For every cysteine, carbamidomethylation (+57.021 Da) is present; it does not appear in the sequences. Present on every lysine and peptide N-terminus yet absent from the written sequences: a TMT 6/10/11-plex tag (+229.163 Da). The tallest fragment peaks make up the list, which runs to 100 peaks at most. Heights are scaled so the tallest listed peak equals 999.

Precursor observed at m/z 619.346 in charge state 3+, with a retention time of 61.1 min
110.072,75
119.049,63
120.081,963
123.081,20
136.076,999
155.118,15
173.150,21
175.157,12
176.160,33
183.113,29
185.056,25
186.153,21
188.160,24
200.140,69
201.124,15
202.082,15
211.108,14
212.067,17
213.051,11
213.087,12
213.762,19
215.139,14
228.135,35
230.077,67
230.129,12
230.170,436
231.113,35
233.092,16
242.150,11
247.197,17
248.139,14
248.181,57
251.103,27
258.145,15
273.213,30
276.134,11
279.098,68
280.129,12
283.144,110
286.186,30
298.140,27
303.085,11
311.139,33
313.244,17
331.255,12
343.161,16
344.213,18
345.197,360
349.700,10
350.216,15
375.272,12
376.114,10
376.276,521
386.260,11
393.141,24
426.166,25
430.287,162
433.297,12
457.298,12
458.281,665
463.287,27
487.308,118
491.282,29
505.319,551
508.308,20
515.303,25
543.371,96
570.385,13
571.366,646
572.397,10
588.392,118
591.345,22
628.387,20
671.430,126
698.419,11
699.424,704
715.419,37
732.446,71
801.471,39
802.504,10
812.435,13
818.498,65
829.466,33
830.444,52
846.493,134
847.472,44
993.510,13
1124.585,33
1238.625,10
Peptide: DLLQFYDNLEK [0.99]
Intensity explained: 86% | Bond coverage: 10 of 10 | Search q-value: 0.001 | From protein: PI31 domain-containing protein, putative (PF3D7_1010100, Q8IJU4) | Residues: 9-19 | Taxon: Plasmodium falciparum | Measured neutral mass: 1855.016 Da | Stretches of unproven order: none
Annotation:
m/z 120.081: immonium F
m/z 136.076: immonium Y
m/z 200.140: int NL-CO
m/z 202.082: int DN-CO
m/z 228.135: int NL
m/z 230.077: int DN
m/z 230.170: cleaved tag
m/z 242.150: int LQ
m/z 248.139: int QF-CO
m/z 251.103: int YD-CO
m/z 276.134: int QF
m/z 279.098: int YD
m/z 283.144: int FY-CO
m/z 311.139: int FY
m/z 343.161: int DNL
m/z 345.197: b1
m/z 376.276: y1
m/z 393.141: int YDN
m/z 426.166: int FYD
m/z 430.287: a2
m/z 458.281: b2
m/z 487.308: y2-H2O
m/z 505.319: y2
m/z 543.371: a3
m/z 571.366: b3
m/z 671.430: a4
m/z 699.424: b4
m/z 715.419: y4-NH3
m/z 732.446: y4
m/z 818.498: a5
m/z 829.466: b5-NH3
m/z 830.444: y5-NH3
m/z 846.493: b5
m/z 847.472: y5
m/z 993.510: y6-NH3
m/z 1124.585: b7
m/z 1238.625: b8

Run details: The analysed material came from Plasmodium falciparum. The sample: run type: fraction series; material: live cells; treatment: SC83288 dose series and vehicle (DMSO); thermal challenge temperature: 37 °C; TMT channels: 10-point SC83288 concentration range and DMSO; fraction: 8. enzyme=trypsin. Run on Q Exactive, fragmented with HCD.